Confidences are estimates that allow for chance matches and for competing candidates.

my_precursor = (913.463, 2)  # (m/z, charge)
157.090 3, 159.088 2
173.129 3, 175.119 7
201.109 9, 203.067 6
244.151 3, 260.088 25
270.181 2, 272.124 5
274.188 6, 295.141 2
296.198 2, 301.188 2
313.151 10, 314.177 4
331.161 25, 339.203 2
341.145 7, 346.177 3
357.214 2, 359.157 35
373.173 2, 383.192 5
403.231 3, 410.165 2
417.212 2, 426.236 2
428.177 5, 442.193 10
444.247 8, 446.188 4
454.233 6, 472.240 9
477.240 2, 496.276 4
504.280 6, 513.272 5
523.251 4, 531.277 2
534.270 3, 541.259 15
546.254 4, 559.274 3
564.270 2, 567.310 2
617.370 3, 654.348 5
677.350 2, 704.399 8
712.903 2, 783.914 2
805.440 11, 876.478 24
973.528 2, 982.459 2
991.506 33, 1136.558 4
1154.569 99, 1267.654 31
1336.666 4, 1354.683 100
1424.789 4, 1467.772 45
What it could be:
- SDGVISIYDATSLTEVR, 99%
Backbone bonds with an ion: 14 of 16
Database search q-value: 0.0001
Order taken from the database: S1-D2, S12-L13
Peaks accounted for: 175.12 y1+; 203.07 b2+; 260.09 b3+; 270.18 int(GVI); 272.12 int(DGV); 274.19 y2+; 331.16 a4+; 341.15 b4-H2O+; 357.21 int(GVIS); 359.16 b4+; 403.23 y3+; 444.25 a5+; 454.23 b5-H2O+; 472.24 b5+; 504.28 y4+; 531.28 a6+; 541.26 b6-H2O+; 559.27 b6+; 654.35 b7-H2O+; 704.40 y6+; 783.91 y14++; 805.44 y7+; 876.48 y8+; 991.51 y9+; 1136.56 y10-H2O+; 1154.57 y10+; 1267.65 y11+; 1336.67 y12-H2O+; 1354.68 y12+; 1467.77 y13+

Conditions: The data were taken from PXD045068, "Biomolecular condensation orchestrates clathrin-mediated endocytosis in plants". Sample origin: Arabidopsis thaliana. The sample: strain: PSB-D; material: cell suspension culture. The proteins had been digested by trypsin. The instrument was Q Exactive.